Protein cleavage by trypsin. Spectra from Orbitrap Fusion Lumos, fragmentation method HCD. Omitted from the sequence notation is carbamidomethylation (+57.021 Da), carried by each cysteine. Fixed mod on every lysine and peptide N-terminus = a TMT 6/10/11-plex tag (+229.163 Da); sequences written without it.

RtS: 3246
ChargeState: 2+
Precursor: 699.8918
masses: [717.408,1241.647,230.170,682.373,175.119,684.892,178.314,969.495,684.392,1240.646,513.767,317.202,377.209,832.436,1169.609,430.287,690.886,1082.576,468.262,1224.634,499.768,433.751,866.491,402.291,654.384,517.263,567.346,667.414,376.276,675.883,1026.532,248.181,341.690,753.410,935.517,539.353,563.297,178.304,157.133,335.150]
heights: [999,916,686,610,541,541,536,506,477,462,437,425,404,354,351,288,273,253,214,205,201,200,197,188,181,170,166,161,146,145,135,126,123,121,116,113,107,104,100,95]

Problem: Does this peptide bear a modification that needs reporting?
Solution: No.

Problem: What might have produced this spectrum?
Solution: SLHDALCVVR, 99%

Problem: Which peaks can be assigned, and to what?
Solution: 175.119 y1; 230.170 cleaved tag; 317.202 b1; 377.209 b5^2; 402.291 a2; 430.287 b2; 433.751 b6^2; 513.767 b7^2; 539.353 a3; 563.297 b8^2; 567.346 b3; 682.373 b4; 690.886 p-H2O^2; 717.408 y6; 753.410 b5; 832.436 y7; 866.491 b6; 969.495 y8; 1026.532 b7; 1082.576 y9

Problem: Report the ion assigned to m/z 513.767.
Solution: Identity of m/z 513.767: b7^2 - the first 7 residues (SLHDALC), charge 2+.

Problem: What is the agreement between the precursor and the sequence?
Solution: The mass error is +2.7 ppm, as the calculated m/z is 699.8899.